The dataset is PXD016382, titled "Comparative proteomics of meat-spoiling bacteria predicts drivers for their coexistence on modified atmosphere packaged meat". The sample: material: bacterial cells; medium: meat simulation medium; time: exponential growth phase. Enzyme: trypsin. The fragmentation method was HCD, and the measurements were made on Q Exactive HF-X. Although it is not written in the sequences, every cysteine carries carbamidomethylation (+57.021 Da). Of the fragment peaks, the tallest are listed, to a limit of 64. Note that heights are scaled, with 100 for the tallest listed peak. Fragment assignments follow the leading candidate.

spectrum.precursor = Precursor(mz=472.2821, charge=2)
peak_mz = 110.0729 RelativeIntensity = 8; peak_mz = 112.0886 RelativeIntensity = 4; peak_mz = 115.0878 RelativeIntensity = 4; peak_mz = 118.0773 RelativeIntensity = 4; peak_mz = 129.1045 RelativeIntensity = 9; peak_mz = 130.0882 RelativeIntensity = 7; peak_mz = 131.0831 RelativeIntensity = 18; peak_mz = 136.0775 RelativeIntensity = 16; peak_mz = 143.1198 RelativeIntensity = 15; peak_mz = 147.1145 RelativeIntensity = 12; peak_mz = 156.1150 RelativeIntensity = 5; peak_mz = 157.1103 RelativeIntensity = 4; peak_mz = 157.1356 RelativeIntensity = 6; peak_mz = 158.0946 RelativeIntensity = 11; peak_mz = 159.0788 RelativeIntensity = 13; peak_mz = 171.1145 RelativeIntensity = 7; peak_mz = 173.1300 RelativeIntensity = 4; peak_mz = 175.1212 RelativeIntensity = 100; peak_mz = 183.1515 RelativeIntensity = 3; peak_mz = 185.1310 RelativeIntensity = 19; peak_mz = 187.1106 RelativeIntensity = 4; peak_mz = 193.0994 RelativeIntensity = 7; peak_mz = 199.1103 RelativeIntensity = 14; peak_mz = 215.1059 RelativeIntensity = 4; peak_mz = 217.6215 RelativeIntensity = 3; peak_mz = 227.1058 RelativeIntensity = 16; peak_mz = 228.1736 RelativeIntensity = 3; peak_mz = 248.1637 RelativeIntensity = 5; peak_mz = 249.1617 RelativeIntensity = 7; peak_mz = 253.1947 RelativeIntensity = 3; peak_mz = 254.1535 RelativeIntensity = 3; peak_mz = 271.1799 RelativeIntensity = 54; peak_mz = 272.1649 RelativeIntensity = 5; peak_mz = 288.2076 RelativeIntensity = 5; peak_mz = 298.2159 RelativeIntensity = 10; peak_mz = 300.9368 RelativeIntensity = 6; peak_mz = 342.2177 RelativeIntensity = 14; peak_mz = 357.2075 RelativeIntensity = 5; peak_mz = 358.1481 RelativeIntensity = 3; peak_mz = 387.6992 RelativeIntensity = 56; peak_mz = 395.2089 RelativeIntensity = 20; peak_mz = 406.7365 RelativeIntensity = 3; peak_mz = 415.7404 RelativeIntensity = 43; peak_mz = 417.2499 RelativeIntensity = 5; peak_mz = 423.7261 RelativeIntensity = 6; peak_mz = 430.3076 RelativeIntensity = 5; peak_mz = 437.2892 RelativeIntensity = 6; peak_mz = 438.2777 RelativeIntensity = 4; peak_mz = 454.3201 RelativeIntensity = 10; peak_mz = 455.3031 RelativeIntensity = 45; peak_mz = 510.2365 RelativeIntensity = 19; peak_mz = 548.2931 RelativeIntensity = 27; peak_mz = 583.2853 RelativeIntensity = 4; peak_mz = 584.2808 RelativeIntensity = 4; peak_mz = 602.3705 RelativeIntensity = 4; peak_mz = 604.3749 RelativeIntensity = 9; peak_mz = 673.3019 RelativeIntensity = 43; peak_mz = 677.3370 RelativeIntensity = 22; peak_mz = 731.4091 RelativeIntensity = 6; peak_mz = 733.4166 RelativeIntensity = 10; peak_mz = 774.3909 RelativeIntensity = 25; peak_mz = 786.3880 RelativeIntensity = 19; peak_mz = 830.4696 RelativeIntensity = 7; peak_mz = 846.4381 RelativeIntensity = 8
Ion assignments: y1 +K = 147.1145; y2 +T = 248.1637; y6 = 604.3749; y7 +E = 733.4166; y8 +P = 830.4696; y8++ = 415.7404; y1-H2O = 129.1045; y1-NH3 = 130.0882; y8-H2O++ = 406.7365; a2 = 183.1515
Assignment: LPESGVITK
How sure: 90%
PTMs: none; Elemental formula: C42H74N10O14; Monoisotopic mass: 942.5386 Da; Precursor error: +11.7 ppm; Bonds covered: 5 of 8; Protein's organism: Carnobacterium maltaromaticum; Precursor neutral mass: 942.550 Da
Likely interfering peptide: SAIYDGYR (2+, m/z 472.73): b2 = 159.0788; y1 = 175.1212; b3 = 272.1649; y3 = 395.2089; y4 = 510.2365; y5 = 673.3019; y6 = 786.3880